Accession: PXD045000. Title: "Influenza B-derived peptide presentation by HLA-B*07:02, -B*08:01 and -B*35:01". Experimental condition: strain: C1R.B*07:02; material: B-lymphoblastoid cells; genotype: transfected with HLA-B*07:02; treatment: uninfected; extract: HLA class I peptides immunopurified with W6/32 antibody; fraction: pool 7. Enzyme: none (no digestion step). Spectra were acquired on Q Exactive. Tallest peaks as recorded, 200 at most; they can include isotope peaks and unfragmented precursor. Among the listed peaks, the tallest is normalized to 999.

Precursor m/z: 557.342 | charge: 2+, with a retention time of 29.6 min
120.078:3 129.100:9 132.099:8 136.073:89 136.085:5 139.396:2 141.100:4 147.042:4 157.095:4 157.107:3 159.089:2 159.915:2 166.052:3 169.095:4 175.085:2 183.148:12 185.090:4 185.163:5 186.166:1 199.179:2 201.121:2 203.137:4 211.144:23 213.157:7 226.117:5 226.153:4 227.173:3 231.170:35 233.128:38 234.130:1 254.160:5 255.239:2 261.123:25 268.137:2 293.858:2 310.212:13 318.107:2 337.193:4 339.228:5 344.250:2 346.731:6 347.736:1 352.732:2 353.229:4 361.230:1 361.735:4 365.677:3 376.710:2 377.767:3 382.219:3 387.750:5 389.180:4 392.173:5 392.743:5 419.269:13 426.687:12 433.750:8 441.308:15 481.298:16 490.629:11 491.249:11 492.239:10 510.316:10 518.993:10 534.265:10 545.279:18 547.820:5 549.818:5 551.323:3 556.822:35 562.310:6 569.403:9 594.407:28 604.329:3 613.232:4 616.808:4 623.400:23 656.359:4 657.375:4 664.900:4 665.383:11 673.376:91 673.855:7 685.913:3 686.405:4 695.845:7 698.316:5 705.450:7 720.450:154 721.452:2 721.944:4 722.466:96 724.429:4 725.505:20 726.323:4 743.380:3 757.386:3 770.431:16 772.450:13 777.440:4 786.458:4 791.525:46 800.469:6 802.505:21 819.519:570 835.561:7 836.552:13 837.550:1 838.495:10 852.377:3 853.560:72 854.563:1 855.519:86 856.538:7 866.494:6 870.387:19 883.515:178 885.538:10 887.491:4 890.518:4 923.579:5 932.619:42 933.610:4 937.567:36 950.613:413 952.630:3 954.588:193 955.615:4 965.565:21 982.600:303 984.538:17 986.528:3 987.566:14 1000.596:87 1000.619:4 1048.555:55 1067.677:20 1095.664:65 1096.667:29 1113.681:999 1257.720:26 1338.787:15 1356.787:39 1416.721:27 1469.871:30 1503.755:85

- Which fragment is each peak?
  132.099,y1
136.073,imm. Y
213.157,y2-H2O
231.170,y2
233.128,a2
234.130,a2 isotope
261.123,b2
310.212,internal PLV
337.193,b5^2+
344.250,y3
376.710,b6-H2O^2+
382.219,internal PQR
389.180,b3
433.750,b7-NH3^2+
441.308,y4
510.316,internal PQRK
545.279,b4
569.403,y5
673.376,b5
720.450,internal PQRKPL
721.452,internal PQRKPL isotope
725.505,y6
770.431,b6
853.560,y7
854.563,y7 isotope
855.519,a7
866.494,b7-NH3
883.515,b7
950.613,y8
965.565,b8-NH3
1113.681,p

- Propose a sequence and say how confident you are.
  {"YPQRKPLVL": "99%"}

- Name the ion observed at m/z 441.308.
  m/z 441.308 is y4: the last 4 residues (PLVL), charge 1+.

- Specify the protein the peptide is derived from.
  tRNA wybutosine-synthesizing protein 5 (TYW5, A2RUC4), residues 24 to 32.

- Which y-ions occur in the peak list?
  y1, y2, y3, y4, y5, y6, y7 and y8.

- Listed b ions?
  b2, b3, b4, b5, b6 and b7.